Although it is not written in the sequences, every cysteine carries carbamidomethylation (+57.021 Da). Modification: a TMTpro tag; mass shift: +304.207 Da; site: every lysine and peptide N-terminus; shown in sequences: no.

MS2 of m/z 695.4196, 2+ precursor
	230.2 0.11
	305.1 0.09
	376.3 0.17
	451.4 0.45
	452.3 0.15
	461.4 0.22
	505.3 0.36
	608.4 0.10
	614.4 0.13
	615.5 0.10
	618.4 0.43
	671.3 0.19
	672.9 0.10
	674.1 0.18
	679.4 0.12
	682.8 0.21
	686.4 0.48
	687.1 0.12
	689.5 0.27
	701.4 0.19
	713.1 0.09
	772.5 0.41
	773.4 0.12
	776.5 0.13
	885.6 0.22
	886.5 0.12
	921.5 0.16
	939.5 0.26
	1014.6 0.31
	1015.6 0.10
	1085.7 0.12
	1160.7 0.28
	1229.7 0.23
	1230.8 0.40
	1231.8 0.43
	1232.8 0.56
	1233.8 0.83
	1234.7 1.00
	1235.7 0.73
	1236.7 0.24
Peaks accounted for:
mz,ion
451.4,y1 +K
614.4,y2 +Y
701.4,y3 +S
772.5,y4 +A
885.6,y5 +L
1014.6,y6 +E
376.3,b1 +A
505.3,b2 +E
618.4,b3 +L
689.5,b4 +A
776.5,b5 +S
939.5,b6 +Y
921.5,b6-H2O
686.4,p-H2O++
452.3,y1 isotope
773.4,y4 isotope
886.5,y5 isotope
1015.6,y6 isotope
Possible peptides:
  AELASYK	high, 99%
Modified residues: only the fixed ones
Elemental formula: C51[13C]14H106N10[15N]4O18
Monoisotopic mass: 1388.8161 Da
Mass error: +6.2 ppm
Share of listed intensity explained: 41%
Protein: A-kinase anchor protein 9 (AKAP9, Q99996)
Location: 2703-2709
Order taken from the database: none

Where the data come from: Species: Homo sapiens. Recorded for this sample: strain: HEK293A; material: cells; extract: streptavidin pulldown of biotinylated proteins; multiplexed conditions: Galphaq(Q209L)-TurboID, Galphaq(wild type)-TurboID, TurboID-CaaX control. Digestion of the proteins employed trypsin. Spectra from Orbitrap Fusion, fragmentation method CID. Fragments were measured at unit resolution, so match them within 0.5 m/z.